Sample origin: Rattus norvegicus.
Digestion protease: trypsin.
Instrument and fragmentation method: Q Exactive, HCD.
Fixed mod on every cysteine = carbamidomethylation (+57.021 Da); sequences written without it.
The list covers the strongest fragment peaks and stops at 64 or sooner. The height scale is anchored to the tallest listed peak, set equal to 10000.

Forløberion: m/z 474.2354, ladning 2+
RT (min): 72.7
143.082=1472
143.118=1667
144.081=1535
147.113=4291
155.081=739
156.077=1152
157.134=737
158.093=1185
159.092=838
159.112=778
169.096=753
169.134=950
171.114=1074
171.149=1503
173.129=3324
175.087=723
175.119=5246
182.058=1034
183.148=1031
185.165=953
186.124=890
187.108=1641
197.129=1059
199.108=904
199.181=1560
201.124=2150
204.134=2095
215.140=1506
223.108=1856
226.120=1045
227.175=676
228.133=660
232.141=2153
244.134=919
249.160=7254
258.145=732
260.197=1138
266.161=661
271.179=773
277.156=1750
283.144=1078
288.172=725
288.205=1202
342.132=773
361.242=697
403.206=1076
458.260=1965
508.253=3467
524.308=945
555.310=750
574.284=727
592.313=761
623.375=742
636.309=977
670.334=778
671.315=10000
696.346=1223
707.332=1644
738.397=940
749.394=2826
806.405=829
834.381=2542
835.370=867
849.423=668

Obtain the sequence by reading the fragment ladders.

Neutral mass 946.456 Da (precursor m/z 474.2354, 2+).

y-ion ladder, read starting at the C-terminus, from H2O plus a proton (19.018):
y1 175.119: +156.101 = R
y2 232.141: +57.022 = G
y4 508.253: +276.112 = a gap (could be E + F, in either order)
y5 671.315: +163.062 = Y
y6 834.381: +163.066 = Y
Step from the final y ion to the whole peptide (MH+): 113.08 = L/I

Partial sequence: LYY[gap 276.112]GR. Each L may be isoleucine.

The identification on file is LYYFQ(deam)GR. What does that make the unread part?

- FQ(deam): calculated 276.111, observed 276.112
Whole peptide: calculated 946.455 Da, measured 946.456.

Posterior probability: 98%
Assigned peaks: 158.093 -> y1-NH3; 175.119 -> y1; 232.141 -> y2; 249.160 -> a2; 277.156 -> b2; 508.253 -> y4; 671.315 -> y5; 834.381 -> y6